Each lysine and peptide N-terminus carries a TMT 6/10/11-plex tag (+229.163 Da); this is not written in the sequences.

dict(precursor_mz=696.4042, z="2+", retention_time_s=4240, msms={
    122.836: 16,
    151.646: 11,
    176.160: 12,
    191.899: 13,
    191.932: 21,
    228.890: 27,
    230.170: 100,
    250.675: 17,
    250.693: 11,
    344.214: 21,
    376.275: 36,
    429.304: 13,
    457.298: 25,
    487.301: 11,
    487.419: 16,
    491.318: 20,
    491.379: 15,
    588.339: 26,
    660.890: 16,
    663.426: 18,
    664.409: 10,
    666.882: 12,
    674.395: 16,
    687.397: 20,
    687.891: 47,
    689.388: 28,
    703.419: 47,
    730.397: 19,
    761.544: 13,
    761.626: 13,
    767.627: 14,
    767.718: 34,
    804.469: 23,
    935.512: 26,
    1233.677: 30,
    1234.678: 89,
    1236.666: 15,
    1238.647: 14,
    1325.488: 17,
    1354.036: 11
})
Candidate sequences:
  NIMTPTEK (99%)
Modifications: only the fixed ones; Elemental formula: C55[13C]8H108N12[15N]2O18S; Monoisotopic mass: 1390.7896 Da; Mass error: +3.1 ppm; Intensity explained: 44%; Bonds covered: 5 of 7; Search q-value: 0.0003; Residues the ladder does not order: P5-E7
Fragment ions: 230.170: intact tag, 703.419: y4, 687.891: precursor-NH3^2, 376.275: y1, 689.388: b4, 935.512: y6, 588.339: b3, 457.298: b2, 804.469: y5, 344.214: b1, 687.397: precursor-H2O^2, 429.304: a2

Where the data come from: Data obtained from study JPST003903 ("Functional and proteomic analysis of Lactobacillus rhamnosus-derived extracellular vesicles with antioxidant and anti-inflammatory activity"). The sample under study is from Lacticaseibacillus rhamnosus. The sample: strain: BS-Pro-8 (KCTC 15876BP); material: bacterial vesicles (extracellular vesicles and cell-derived vesicles, pooled); method: TMT 6-plex, nano-LC C18, Orbitrap Exploris 480; tmt channels: extracellular vesicles and cell-derived vesicles. Proteolysis: trypsin. Ions fragmented via HCD.